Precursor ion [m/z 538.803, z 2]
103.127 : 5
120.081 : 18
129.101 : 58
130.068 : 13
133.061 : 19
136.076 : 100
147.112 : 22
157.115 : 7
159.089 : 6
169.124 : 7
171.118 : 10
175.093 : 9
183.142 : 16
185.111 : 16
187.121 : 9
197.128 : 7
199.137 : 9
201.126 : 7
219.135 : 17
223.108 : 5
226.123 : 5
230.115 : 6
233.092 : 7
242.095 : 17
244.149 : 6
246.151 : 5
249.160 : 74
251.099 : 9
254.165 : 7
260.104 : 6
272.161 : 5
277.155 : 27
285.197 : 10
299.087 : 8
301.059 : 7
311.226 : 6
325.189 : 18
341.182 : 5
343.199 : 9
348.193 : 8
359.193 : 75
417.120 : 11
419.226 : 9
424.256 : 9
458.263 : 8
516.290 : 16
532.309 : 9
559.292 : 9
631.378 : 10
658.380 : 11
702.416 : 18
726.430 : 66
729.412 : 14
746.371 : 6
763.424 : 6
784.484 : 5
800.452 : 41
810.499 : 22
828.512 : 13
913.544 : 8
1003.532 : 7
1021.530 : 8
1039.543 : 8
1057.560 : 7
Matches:
#1 YLAAVTVPDK (prob. 80%)
#2 YIAAVTVPDK (prob. 15%)
The I/L forms fit the peaks equally well.
Measured neutral mass: 1075.591 Da
Fragment matches for the leading candidate:
immonium Y	136.076
y1+	147.112
internal VP	197.128
a2+	249.160
internal AVT	272.161
b2+	277.155
y3-H2O+	341.182
internal AAVT	343.199
b3+	348.193
y3+	359.193
b4+	419.226
y4+	458.263
y6+	658.380
y7+	729.412
y8+	800.452
y9+	913.544

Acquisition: The peptides result from digestion with trypsin.